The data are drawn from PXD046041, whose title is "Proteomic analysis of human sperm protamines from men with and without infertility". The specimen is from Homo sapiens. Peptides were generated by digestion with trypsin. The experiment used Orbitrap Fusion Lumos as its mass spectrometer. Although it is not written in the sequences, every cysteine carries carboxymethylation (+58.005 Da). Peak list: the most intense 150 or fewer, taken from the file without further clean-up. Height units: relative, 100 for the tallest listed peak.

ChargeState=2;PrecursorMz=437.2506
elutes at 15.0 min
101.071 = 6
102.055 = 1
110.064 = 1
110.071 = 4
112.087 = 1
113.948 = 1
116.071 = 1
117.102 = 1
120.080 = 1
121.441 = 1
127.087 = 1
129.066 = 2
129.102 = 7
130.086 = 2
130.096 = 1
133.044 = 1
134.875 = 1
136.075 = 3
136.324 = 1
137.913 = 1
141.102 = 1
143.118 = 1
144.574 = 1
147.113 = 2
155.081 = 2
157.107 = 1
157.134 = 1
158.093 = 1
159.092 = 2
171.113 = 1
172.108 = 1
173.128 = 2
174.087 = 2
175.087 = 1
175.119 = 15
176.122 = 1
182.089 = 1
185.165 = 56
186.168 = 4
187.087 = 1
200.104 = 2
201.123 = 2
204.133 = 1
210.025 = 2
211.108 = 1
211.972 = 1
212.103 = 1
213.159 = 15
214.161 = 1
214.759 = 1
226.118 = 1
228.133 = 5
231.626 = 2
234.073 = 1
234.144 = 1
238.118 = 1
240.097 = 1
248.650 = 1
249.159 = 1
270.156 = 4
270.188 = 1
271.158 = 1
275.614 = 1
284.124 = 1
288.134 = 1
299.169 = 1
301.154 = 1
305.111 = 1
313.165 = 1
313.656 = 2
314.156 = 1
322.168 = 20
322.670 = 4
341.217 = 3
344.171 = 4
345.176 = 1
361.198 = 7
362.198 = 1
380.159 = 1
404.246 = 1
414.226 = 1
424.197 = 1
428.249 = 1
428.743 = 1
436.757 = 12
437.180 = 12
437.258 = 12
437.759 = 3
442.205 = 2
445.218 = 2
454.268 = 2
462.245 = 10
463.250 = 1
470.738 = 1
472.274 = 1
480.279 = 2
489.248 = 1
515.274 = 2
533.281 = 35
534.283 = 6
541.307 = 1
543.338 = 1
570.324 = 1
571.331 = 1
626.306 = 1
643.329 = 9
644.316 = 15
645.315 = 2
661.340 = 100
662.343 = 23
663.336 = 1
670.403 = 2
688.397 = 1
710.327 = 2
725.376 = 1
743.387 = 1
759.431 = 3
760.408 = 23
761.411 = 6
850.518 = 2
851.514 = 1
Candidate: IVQATWR [0.99]
Modifications: none
Molecular formula: C40H64N12O10
Mass error: -0.2 ppm
Explained intensity: 73%
Taxon: Homo sapiens
Interpreted peaks: imm Q = 101.071; imm R-NH3 = 112.087; y1-H2O = 157.107; y1-NH3 = 158.093; imm W = 159.092; int. QA-CO = 172.108; y1 = 175.119; y1 13C = 176.122; a2 = 185.165; a2 13C = 186.168; int. QA = 200.104; b2 = 213.159; b2 13C = 214.161; int. VQ = 228.133; int. TW = 288.134; int. VQA = 299.169; y5-H2O^2 = 322.168; y5-H2O^2 13C = 322.670; b3 = 341.217; y2-NH3 = 344.171; y2-NH3 13C = 345.176; y2 = 361.198; y2 13C = 362.198; precursor-H2O^2 = 428.249; y3-NH3 = 445.218; y3 = 462.245; y3 13C = 463.250; y4-H2O = 515.274; y4 = 533.281; y4 13C = 534.283; y5-H2O = 643.329; y5-NH3 = 644.316; y5-NH3 13C = 645.315; y5 = 661.340; y5 13C = 662.343; y6-NH3 = 743.387; y6 = 760.408; y6 13C = 761.411